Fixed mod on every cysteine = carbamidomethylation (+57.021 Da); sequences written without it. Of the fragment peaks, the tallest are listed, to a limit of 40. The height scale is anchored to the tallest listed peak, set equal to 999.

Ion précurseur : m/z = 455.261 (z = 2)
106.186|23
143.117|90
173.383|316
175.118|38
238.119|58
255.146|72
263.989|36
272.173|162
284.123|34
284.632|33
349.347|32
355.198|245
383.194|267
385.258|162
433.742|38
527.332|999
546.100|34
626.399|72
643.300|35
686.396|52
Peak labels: 175.118 (y(1)) | 255.146 (y(2)-17) | 272.173 (y(2)) | 284.123 (b(3)) | 355.198 (a(4)) | 383.194 (b(4)) | 385.258 (y(3)) | 527.332 (y(5)) | 626.399 (y(6))
Ranked matches:
1. (pyro)-QTAVAALPR, probability 0.99
PTMs: cyclisation to pyroglutamate on the N-terminus
Molecular formula: C40H68N12O12
Theoretical neutral mass: 908.5080 Da
Intensity explained: 73%
Cleavages seen: 5 of 8
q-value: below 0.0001
Protein's organism: Ferrimicrobium acidiphilum
Measured neutral mass: 908.507 Da
Order not shown by the fragments: Q1-A3

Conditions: The sample was prepared from Ferrimicrobium acidiphilum DSM 19497. Sample details: strain: DSM 19497; material: cells. Proteins were digested with trypsin. Run on Orbitrap Fusion, fragmented with HCD.